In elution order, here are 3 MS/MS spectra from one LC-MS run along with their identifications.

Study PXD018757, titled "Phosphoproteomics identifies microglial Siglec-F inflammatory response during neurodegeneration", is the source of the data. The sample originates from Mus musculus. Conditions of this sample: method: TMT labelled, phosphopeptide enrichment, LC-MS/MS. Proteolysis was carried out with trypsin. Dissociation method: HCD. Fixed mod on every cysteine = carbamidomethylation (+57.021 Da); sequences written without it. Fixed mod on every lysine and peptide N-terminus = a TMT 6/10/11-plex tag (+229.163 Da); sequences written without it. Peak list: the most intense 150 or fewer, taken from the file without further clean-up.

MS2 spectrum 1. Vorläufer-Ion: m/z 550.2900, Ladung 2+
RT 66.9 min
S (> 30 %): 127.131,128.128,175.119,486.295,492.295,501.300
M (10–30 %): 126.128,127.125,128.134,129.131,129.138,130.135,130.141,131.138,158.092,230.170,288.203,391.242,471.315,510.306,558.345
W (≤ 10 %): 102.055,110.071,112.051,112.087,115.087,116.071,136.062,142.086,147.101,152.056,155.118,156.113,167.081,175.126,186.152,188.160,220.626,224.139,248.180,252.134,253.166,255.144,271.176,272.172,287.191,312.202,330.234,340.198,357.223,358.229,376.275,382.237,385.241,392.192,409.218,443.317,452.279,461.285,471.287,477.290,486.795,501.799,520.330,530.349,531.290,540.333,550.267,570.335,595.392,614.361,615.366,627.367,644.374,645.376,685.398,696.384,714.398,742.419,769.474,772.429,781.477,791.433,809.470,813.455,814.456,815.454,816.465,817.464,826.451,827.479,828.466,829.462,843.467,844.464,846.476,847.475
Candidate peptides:
- GALSSS(ph)LR (95%)
PTMs: phosphorylation on S6; Cleavages seen: 7 of 7
Ions assigned: 112.087 Imm-R-NH3, 126.128 reporter ion, 127.125 reporter ion, 127.131 reporter ion, 128.128 reporter ion, 128.134 reporter ion, 129.131 reporter ion, 129.138 reporter ion, 130.135 reporter ion, 130.141 reporter ion, 131.138 reporter ion, 158.092 y1-NH3, 175.119 y1, 230.170 intact tag, 271.176 y2-NH3, 287.191 b1, 288.203 y2, 330.234 a2, 357.223 y3-H3PO4, 358.229 b2, 443.317 a3, 471.315 b3, 501.300 p-H3PO4++, 501.799 p-H3PO4++ 13C, 530.349 a4, 531.290 y5-H3PO4, 540.333 b4-H2O, 558.345 b4, 627.367 b5-H2O, 644.374 y6-H3PO4, 645.376 b5, 714.398 b6-H3PO4, 827.479 b7-H3PO4

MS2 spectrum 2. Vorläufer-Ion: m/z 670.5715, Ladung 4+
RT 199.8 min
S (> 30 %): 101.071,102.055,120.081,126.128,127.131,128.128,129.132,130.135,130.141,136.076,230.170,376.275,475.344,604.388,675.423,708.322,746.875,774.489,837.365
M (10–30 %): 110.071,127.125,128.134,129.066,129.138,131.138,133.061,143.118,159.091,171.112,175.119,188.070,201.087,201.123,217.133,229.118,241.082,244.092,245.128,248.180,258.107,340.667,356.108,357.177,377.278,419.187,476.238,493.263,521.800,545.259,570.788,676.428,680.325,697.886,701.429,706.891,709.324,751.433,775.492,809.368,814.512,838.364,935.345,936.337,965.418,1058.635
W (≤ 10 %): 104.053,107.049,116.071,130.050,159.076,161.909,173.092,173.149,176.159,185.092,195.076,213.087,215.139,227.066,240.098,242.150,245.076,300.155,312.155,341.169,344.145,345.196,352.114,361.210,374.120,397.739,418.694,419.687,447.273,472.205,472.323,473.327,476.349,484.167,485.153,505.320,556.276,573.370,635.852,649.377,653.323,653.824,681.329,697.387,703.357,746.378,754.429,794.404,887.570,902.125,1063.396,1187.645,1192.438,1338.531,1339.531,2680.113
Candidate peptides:
- MDS(ph)YEQEEDIDQIVAEVK (99%)
PTMs: phosphorylation on S3; Cleavages seen: 11 of 17
Ions assigned: 101.071 Imm-Q, 102.055 Imm-E, 104.053 Imm-M, 126.128 reporter ion, 127.125 reporter ion, 127.131 reporter ion, 128.128 reporter ion, 128.134 reporter ion, 129.132 reporter ion, 129.138 reporter ion, 130.135 reporter ion, 130.141 reporter ion, 131.138 reporter ion, 136.076 Imm-Y, 230.170 intact tag, 300.155 int VAE, 344.145 int DID, 356.108 int EED-H2O, 357.177 int IDQ, 361.210 b1, 374.120 int EED, 376.275 y1, 377.278 y1 13C, 472.205 int DIDQ, 475.344 y2, 476.238 b2, 476.349 y2 13C, 545.259 b3-H3PO4, 604.388 y3, 675.423 y4, 676.428 y4 13C, 708.322 b4-H3PO4, 709.324 b4-H3PO4 13C, 774.489 y5, 775.492 y5 13C, 837.365 b5-H3PO4, 838.364 b5-H3PO4 13C, 887.570 y6, 935.345 b5, 965.418 b6-H3PO4, 1063.396 b6, 1192.438 b7, 1338.531 b9-H3PO4, 1339.531 b9-H3PO4 13C

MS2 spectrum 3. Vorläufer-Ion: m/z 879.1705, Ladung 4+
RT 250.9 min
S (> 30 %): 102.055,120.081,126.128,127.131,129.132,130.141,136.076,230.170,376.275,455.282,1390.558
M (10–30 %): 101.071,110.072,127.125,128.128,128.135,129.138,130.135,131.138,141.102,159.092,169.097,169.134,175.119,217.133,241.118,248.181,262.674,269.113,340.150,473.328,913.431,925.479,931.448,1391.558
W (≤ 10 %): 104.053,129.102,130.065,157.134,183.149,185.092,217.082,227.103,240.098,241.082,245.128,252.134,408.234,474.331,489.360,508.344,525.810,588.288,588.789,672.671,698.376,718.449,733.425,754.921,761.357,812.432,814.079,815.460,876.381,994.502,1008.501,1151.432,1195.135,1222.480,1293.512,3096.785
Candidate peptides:
- GVS(ph)PPPSPFFSAILAAFQPAACDDAEEAWR (90%)
PTMs: phosphorylation on S3; Cleavages seen: 8 of 29
Ions assigned: 101.071 Imm-Q, 102.055 Imm-E, 120.081 Imm-F, 126.128 reporter ion, 127.125 reporter ion, 127.131 reporter ion, 128.128 reporter ion, 128.135 reporter ion, 129.132 reporter ion, 129.138 reporter ion, 130.135 reporter ion, 130.141 reporter ion, 131.138 reporter ion, 159.092 Imm-W, 175.119 y1, 230.170 intact tag, 455.282 b3-H3PO4, 761.357 y6, 876.381 y7, 913.431 b7-H2O, 931.448 b7, 1151.432 y9, 1222.480 y10, 1293.512 y11, 1390.558 y12, 1391.558 y12 13C